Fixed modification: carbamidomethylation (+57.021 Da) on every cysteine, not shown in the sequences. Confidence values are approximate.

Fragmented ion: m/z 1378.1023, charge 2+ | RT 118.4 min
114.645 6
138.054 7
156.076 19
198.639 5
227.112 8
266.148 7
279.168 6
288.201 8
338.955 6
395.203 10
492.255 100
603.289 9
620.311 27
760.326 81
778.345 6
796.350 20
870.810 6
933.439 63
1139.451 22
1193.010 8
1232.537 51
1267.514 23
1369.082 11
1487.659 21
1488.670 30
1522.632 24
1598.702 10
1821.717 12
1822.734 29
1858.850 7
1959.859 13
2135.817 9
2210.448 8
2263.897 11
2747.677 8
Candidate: SPGEGPSPSPMDQPSAPSDPTDQPPAAH as its M+1 isotope (90%)
Calculated mass: 2753.1875 Da; Backbone bonds with an ion: 10 of 27; Order not shown by the fragments: S1-S9, P10-D12, P14-A16, P17-D19, P20-D22, P25-A26
Peak identities: 492.255 y5; 933.439 y9; 1232.537 y12; 1488.670 y15 iso1; 1822.734 b19 iso1; 620.311 y6; 1522.632 b16; 1267.514 b13; 1139.451 b12; 1487.659 y15; 796.350 b9; 156.076 y1; 1821.717 b19; 1369.082 parent-NH3++; 1598.702 y16-NH3; 395.203 y4; 603.289 y6-NH3; 227.112 y2; 266.148 internal PPA; 778.345 b9-H2O

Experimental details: Species: Homo sapiens. Recorded for this sample: fraction: 05. Acquired with HCD fragmentation.